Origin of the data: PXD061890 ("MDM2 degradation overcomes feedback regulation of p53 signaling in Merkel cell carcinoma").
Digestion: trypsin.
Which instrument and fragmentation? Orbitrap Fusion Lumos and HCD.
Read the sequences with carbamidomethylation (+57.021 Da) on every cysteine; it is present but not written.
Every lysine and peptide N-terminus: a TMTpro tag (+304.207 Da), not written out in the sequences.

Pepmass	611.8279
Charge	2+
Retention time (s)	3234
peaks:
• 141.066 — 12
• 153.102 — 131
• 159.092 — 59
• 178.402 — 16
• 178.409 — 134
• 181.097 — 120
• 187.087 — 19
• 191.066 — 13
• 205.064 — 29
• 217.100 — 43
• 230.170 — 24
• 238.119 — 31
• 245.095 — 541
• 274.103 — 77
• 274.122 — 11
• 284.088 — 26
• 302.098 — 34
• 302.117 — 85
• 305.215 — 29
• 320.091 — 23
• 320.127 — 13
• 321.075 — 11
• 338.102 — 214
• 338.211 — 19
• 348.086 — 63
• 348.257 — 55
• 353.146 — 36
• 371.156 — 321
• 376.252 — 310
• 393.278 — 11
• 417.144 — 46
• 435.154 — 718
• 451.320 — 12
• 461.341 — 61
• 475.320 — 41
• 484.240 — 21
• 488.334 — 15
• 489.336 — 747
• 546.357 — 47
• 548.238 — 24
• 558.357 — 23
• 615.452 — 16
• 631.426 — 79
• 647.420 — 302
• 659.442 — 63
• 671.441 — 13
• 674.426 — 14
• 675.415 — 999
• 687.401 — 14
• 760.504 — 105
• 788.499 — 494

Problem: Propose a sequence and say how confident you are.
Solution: ALWLPM[Oxidation]GD [0.99]

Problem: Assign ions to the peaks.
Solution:
675.415: b3
489.336: b2
435.154: y4
245.095: int PM[Oxidation]
788.499: b4
371.156: y4-CH4SO
376.252: b1
647.420: a3
338.102: y3
760.504: a4
302.117: int PM[Oxidation]G
274.103: y3-CH4SO
461.341: a2
159.092: imm(W)
348.257: a1
417.144: y4-H2O
217.100: int PM[Oxidation]-CO
305.215: tag ion
205.064: int M[Oxidation]G
548.238: y5
320.091: y3-H2O
484.240: y5-CH4SO
191.066: y2

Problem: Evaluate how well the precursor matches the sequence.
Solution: Theoretical m/z 611.8267; mass error +2.0 ppm.

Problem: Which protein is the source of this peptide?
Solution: Aldehyde dehydrogenase family 16 member A1 (ALDH16A1, Q8IZ83), residues 795 to 802.